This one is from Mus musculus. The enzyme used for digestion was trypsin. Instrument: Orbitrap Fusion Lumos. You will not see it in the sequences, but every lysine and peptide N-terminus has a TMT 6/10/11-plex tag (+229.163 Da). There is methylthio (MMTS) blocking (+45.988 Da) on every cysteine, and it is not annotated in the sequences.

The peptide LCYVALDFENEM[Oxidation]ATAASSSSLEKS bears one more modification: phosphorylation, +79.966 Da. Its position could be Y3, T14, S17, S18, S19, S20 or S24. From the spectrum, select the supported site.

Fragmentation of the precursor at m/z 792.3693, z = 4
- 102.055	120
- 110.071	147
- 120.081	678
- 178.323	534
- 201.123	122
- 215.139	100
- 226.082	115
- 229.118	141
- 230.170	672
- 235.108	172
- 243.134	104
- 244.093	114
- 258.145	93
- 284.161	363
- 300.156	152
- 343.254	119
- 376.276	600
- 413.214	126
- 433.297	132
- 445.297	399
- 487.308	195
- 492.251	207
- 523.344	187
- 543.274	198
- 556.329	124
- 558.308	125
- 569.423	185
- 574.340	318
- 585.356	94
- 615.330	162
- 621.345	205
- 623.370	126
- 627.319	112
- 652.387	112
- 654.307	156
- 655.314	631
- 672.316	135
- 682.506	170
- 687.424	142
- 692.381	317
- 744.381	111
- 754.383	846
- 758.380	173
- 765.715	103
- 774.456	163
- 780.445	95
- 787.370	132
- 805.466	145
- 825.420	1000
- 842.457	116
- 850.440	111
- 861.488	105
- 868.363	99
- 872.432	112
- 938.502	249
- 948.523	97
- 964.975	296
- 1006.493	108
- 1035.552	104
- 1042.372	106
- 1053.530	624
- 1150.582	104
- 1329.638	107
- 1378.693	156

The assignment to S24 agrees with y2 at 543.274 and y3 at 672.316, while the assignment to S20 does not. Evidence: y2 at 543.274, y3 at 672.316 and y5 at 872.432. Fits S24. Does not fit S19. Take y2 at 543.274, y3 at 672.316 and y5 at 872.432: this evidence fits S24 and not S18. The modification resides on S24; written in full, LCYVALDFENEM[Oxidation]ATAASSSSLEKS[Phospho].

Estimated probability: 0.99
Matched peaks: immonium E 102.055, immonium F 120.081, int. SL 201.123, int. LE-CO 215.139, int. EN-H2O 226.082, int. LD 229.118, whole tag 230.170, int. LE 243.134, int. EN 244.093, int. ALD 300.156, b1 343.254, y2-H3PO4 445.297, int. EK 487.308, b2 492.251, y2 543.274, y3-H3PO4 574.340, a3 627.319, y3-H2O 654.307, b3 655.314, y3 672.316, y4-H3PO4 687.424, b4 754.383, y5-H3PO4 774.456, b5 825.420, y6-H3PO4 861.488, y5 872.432, b6 938.502, y7-H3PO4 948.523, y8-H3PO4 1035.552, b7 1053.530, b9 1329.638